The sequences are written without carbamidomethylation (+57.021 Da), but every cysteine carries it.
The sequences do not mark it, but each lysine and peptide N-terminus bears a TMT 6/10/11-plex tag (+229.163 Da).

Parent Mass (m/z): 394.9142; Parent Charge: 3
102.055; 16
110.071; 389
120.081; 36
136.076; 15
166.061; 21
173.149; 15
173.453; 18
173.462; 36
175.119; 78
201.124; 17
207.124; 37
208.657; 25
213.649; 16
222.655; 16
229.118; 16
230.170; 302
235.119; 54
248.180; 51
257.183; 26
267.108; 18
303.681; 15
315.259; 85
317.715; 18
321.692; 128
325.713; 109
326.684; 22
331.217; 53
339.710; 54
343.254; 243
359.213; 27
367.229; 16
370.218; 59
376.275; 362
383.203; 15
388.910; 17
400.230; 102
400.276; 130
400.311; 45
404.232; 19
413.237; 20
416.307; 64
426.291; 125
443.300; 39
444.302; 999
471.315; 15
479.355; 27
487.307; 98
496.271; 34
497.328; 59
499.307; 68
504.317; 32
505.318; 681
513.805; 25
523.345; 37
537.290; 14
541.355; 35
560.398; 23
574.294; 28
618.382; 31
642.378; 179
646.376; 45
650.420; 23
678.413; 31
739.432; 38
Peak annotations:
175.119,y1+
444.302,y3+
222.655,y3++
541.355,y4+
642.378,b4+
739.432,b5+
426.291,y3-H2O+
523.345,y4-H2O+
388.910,p-H2O+++
230.170,whole tag
Proposed sequence: GVQQPRLR (prob. 30%)

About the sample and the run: The biological source of the sample is Homo sapiens. Sample conditions: material: sperm from semen; clinical group: normal. Proteins were proteolysed with trypsin. Spectra from Orbitrap Fusion, fragmentation method HCD.